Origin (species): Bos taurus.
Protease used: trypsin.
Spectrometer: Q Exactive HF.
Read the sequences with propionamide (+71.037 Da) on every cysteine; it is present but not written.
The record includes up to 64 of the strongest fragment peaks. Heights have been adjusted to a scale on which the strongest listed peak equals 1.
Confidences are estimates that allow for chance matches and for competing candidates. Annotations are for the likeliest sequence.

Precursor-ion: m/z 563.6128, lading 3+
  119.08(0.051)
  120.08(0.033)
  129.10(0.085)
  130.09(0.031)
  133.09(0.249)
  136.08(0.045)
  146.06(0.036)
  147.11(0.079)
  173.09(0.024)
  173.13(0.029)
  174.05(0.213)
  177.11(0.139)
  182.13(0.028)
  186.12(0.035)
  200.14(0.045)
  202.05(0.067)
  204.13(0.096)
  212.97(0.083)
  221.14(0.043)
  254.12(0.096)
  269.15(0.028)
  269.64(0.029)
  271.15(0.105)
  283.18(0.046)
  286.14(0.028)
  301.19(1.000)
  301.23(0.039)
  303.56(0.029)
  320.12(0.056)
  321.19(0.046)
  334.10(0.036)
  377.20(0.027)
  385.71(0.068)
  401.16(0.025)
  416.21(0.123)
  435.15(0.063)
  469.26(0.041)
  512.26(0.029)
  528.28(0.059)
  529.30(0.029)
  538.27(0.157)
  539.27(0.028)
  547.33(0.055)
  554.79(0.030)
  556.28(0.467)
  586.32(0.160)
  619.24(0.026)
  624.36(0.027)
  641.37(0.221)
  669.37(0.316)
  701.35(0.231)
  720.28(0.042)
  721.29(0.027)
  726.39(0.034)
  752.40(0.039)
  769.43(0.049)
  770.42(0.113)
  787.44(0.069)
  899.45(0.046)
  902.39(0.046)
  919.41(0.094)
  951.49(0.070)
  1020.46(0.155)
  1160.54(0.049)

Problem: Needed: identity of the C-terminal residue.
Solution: K, that is, lysine.

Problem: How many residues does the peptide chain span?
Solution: It contains 15 residues.

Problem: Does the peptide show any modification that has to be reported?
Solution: Yes. Present: dioxidation on W8.

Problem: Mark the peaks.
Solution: 147.11 [y_1], 204.13 [y_2], 301.19 [y_3], 416.21 [y_4], 529.30 [y_5], 586.32 [y_6], 701.35 [y_7], 919.41 [y_8], 1020.46 [y_9], 271.15 [b_2], 469.26 [b_4], 556.28 [b_5], 669.37 [b_6], 770.42 [b_7], 385.71 [b_7++], 1160.54 [b_10], 129.10 [y_1-H2O], 130.09 [y_1-NH3], 186.12 [y_2-H2O], 283.18 [y_3-H2O], 902.39 [y_8-NH3], 254.12 [b_2-NH3], 538.27 [b_5-H2O], 269.64 [b_5-H2O++], 752.40 [b_7-H2O], 377.20 [b_7-NH3++], 641.37 [a_6], 286.14 [internal PTS], 334.10 [internal W[+31.9898]D], 401.16 [internal DGLD], 435.15 [internal TW[+31.9898]D]

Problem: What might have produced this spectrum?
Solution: NRPTSITW[+31.9898]DGLDPGK
P(correct): 90%